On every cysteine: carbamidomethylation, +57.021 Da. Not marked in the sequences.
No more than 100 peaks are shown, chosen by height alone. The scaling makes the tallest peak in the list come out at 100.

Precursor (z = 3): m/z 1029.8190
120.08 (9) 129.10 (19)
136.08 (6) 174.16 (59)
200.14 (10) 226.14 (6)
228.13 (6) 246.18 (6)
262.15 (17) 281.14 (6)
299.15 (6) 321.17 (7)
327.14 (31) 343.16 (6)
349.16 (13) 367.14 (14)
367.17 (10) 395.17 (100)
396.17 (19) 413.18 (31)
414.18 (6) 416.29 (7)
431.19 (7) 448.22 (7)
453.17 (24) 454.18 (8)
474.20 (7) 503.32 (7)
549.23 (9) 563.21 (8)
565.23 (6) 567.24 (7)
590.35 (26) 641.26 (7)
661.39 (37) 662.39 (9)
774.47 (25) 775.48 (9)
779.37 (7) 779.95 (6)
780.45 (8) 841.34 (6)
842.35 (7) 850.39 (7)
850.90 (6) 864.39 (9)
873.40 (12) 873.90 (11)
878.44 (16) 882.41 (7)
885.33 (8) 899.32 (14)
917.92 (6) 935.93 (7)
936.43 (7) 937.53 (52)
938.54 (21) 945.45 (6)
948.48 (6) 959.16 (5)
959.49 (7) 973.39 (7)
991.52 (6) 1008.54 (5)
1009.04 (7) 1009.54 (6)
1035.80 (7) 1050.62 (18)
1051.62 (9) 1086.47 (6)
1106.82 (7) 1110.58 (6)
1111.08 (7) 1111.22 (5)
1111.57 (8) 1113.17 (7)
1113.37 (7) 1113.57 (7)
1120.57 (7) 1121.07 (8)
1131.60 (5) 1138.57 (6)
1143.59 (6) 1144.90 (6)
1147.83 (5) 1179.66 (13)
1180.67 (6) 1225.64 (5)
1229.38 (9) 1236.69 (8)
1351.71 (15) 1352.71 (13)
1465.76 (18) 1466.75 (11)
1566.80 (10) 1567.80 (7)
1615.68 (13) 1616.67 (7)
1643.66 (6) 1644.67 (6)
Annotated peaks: y2 (246.18), y4 (416.29), y5 (503.32), y6 (590.35), y7 (661.39), y8 (774.47), y9 (937.53), y10 (1050.62), y11 (1179.66), y12 (1236.69), y13 (1351.71), y14 (1465.76), y15 (1566.80), b9 (973.39), b10 (1086.47), y1-H2O (129.10), b8-NH3 (841.34), int IGG (228.13), int DIGG (343.16), Imm-F (120.08), Imm-Y (136.08), y7 13C (662.39), y8 13C (775.48), y9 13C (938.54), y10 13C (1051.62), y11 13C (1180.67), y13 13C (1352.71), y14 13C (1466.75), y15 13C (1567.80)
Candidate sequences:
1. SSTSFSNFDIGGSSFTNN(deam)GEIYLASSGLVK (prob. 98%)
Modified residues: deamidation on N18
Elemental formula: C135H203N33O50
Monoisotopic mass: 3086.4357 Da
Precursor error: -0.2 ppm
Share of listed intensity explained: 34%
Bond coverage: 15 of 29
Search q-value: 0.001
From protein: Hyphally regulated cell wall protein 1 (HYR1, Q5AL03)
Organism: Candida albicans
Order not shown by the fragments: S1-D9, G11-F15, G27-L28, V29-K30

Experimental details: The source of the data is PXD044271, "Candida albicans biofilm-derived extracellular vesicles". organism=Candida albicans. The sample: strain: SC5314; material: biofilm-derived extracellular vesicles; medium: RPMI 1640 with HEPES; time: 48 h biofilm growth. The protease here was trypsin. The spectra were recorded on Q Exactive HF.